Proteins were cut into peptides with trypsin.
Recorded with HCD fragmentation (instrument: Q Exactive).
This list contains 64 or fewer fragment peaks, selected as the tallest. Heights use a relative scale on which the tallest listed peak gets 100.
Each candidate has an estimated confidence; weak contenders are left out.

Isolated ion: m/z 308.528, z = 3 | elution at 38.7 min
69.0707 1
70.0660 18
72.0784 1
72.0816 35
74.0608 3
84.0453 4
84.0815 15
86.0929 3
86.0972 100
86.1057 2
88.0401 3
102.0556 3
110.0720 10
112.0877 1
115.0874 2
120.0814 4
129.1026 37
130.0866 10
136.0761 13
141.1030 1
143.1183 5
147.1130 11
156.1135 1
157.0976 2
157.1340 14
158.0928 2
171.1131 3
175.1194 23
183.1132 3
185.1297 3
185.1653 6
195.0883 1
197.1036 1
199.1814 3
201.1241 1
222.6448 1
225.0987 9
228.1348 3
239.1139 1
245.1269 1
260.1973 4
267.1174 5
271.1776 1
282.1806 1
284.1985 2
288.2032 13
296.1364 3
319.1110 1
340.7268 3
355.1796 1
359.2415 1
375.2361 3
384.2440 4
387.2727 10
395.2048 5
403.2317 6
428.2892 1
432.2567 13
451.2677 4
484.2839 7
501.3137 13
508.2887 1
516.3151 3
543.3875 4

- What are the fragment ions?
  147.1130: y1
74.0608: y1 2+
260.1973: y2
543.3875: y5
340.7268: y6 2+
384.2440: y7 2+
157.0976: b2
130.0866: y1-NH3
375.2361: y7-H2O 2+
129.1026: a2
143.1183: AV-CO internal
171.1131: AV internal
197.1036: SH-CO internal
225.0987: SH internal
284.1985: AVL internal
296.1364: SHA internal
395.2048: VSHA internal
72.0816: imm. V
84.0815: imm. K-NH3
86.0972: imm. L/I
110.0720: imm. H

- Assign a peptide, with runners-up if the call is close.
  GVSHAVLLK
Match probability: 95%
Also possible: n/a

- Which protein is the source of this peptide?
  All-trans-retinol 13,14-reductase (Retsat, Q64FW2), residues 203 to 211.

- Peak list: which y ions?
  y1, y2, y5, y6 and y7.

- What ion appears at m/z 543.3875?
  The signal at m/z 543.3875 is annotated y5: the last 5 residues (AVLLK), charge 1+.

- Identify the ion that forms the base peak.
  The signal at m/z 86.0972 corresponds to imm. L/I, namely the immonium ion of leucine or isoleucine.